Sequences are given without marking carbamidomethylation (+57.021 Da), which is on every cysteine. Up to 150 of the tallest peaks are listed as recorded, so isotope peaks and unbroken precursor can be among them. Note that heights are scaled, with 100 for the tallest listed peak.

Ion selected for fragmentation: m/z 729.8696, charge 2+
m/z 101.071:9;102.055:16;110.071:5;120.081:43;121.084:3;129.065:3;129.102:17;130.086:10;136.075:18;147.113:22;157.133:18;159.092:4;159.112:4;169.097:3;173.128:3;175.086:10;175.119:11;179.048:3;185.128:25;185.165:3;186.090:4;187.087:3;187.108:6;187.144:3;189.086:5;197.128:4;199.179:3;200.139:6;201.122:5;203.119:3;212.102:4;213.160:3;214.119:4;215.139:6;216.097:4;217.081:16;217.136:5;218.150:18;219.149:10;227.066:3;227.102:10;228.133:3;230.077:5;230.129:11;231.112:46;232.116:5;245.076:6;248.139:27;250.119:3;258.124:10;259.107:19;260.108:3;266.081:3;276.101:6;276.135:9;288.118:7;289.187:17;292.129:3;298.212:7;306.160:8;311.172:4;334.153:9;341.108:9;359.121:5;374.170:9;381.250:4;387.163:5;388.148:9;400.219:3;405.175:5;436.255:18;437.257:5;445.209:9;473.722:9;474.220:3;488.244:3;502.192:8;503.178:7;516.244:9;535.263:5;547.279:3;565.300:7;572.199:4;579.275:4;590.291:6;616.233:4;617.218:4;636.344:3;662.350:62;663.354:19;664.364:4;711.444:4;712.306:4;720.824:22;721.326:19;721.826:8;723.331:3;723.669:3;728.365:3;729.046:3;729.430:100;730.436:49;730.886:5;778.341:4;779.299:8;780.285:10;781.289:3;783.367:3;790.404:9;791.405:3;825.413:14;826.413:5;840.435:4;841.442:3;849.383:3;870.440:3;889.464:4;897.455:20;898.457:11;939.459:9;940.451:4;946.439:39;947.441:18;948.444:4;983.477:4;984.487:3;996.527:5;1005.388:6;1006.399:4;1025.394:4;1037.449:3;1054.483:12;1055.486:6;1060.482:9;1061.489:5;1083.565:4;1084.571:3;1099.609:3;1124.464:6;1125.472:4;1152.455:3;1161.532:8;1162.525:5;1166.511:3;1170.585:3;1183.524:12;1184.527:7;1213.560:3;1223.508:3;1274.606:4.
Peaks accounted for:
175.119: y1
535.263: y4
778.341: y6
849.383: y7
946.439: y8
473.722: y8²⁺
1060.482: y9
1161.532: y10
1274.606: y11
185.128: b2
298.212: b3
381.250: b4-H2O
157.133: a2
102.055: E immonium
159.092: W immonium
474.220: y8²⁺ iso1
947.441: y8 iso1
948.444: y8 iso2
1061.489: y9 iso1
Best candidate: AILTNPANESSWR
Match confidence: almost certain
Modified residues: none
Elemental formula: C63H99N19O21
Calculated monoisotopic mass: 1457.7263 Da
Error: -1.1 ppm
Intensity explained: 15%
Further peaks fit a co-eluting peptide: QFEDNYPEFAAK, 2+, precursor 729.83. Ions: y1 147.113, y2 218.150, b2 276.135, y3 289.187, b3 405.175, y4 436.255, y5 565.300, y6 662.350, y7 825.413, y8 939.459, y9 1054.483, y10 1183.524

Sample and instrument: Sample: Arabidopsis thaliana. Sample conditions: material: anthers; time: flower stage 12-15; genotype: QQS overexpression (35S:QQS-Flag); extract: anti-FLAG immunoprecipitation. Proteolysis was carried out with trypsin. The peptide ions were fragmented by HCD; the mass spectrometer was LTQ.